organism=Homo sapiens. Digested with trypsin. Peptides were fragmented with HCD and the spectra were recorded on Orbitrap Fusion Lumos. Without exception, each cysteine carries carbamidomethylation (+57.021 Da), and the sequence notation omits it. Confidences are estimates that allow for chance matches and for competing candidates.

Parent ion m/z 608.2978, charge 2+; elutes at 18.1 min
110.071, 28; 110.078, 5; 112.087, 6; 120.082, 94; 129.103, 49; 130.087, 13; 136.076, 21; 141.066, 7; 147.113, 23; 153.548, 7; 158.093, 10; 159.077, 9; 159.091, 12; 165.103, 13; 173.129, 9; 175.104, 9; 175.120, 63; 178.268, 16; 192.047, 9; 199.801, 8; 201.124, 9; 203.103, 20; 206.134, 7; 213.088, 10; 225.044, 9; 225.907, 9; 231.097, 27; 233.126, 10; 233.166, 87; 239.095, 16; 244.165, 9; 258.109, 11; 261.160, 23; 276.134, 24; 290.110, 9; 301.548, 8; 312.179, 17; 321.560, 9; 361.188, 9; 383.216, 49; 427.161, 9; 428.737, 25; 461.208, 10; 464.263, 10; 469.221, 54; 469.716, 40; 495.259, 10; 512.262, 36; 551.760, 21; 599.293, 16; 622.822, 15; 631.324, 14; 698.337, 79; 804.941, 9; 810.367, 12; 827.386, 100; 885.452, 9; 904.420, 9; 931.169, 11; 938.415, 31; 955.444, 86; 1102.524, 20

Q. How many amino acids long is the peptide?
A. 9 residues in total.

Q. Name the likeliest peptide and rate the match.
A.
1. LFQEWEAHR, 99%

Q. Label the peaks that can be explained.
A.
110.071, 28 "H immonium"; 110.078, 5 "unassigned"; 112.087, 6 "R-NH3 immonium"; 120.082, 94 "F immonium"; 129.103, 49 "unassigned"; 130.087, 13 "unassigned"; 136.076, 21 "unassigned"; 141.066, 7 "unassigned"; 147.113, 23 "unassigned"; 153.548, 7 "unassigned"; 158.093, 10 "y1-NH3"; 159.077, 9 "unassigned"; 159.091, 12 "W immonium"; 165.103, 13 "unassigned"; 173.129, 9 "unassigned"; 175.104, 9 "unassigned"; 175.120, 63 "y1"; 178.268, 16 "unassigned"; 192.047, 9 "unassigned"; 199.801, 8 "unassigned"; 201.124, 9 "unassigned"; 203.103, 20 "unassigned"; 206.134, 7 "unassigned"; 213.088, 10 "unassigned"; 225.044, 9 "unassigned"; 225.907, 9 "unassigned"; 231.097, 27 "unassigned"; 233.126, 10 "unassigned"; 233.166, 87 "a2"; 239.095, 16 "unassigned"; 244.165, 9 "unassigned"; 258.109, 11 "int QE"; 261.160, 23 "b2"; 276.134, 24 "int FQ"; 290.110, 9 "unassigned"; 301.548, 8 "unassigned"; 312.179, 17 "y2"; 321.560, 9 "unassigned"; 361.188, 9 "unassigned"; 383.216, 49 "y3"; 427.161, 9 "unassigned"; 428.737, 25 "unassigned"; 461.208, 10 "unassigned"; 464.263, 10 "unassigned"; 469.221, 54 "y7-H2O^2+"; 469.716, 40 "y7-NH3^2+"; 495.259, 10 "unassigned"; 512.262, 36 "y4"; 551.760, 21 "y8^2+"; 599.293, 16 "p-H2O^2+"; 622.822, 15 "unassigned"; 631.324, 14 "unassigned"; 698.337, 79 "y5"; 804.941, 9 "unassigned"; 810.367, 12 "y6-NH3"; 827.386, 100 "y6"; 885.452, 9 "unassigned"; 904.420, 9 "b7"; 931.169, 11 "unassigned"; 938.415, 31 "y7-NH3"; 955.444, 86 "y7"; 1102.524, 20 "y8"

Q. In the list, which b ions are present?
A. b2 and b7.